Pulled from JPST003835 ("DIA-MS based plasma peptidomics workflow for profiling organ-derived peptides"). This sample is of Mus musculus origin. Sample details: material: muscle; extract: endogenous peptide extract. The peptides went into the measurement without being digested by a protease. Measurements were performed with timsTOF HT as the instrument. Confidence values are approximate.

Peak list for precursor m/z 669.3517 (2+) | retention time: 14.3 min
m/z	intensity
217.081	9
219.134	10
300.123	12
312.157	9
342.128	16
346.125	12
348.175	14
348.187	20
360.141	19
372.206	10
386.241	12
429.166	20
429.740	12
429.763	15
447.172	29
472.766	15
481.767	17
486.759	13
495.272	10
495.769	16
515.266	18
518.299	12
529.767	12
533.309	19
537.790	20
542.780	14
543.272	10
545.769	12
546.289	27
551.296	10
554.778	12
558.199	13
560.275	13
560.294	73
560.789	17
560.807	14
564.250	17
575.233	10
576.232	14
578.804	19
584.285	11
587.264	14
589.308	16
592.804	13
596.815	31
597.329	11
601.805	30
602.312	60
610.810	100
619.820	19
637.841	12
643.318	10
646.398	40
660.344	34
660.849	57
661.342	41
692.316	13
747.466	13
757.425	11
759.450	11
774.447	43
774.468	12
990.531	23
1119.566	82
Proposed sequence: KEKFLQSEETV
Confidence: 99%
Molecular formula: C59H96N14O21; Precursor mass error: +1.0 ppm; Intensity explained: 52%; Cleavages seen: 7 of 10; Protein match: Seminal vesicle secretory protein 4 (Svs4, P18419); Measured neutral mass: 1336.689 Da; Stretches of unproven order: K1-K3, S7-E8
Assigned peaks: 217.081 -> SE internal, 219.134 -> y2, 342.128 -> EET-H2O internal, 346.125 -> SEE internal, 348.175 -> y3, 360.141 -> EET internal, 386.241 -> b3, 447.172 -> SEET internal, 486.759 -> b8-H2O 2+, 495.769 -> b8 2+, 518.299 -> EKFL internal, 533.309 -> b4, 560.294 -> b9 2+, 564.250 -> y5, 601.805 -> b10-H2O 2+, 610.810 -> b10 2+, 646.398 -> b5, 660.344 -> parent-H2O 2+, 660.849 -> parent-NH3 2+, 692.316 -> y6, 757.425 -> b6-NH3, 774.447 -> b6, 990.531 -> b8, 1119.566 -> b9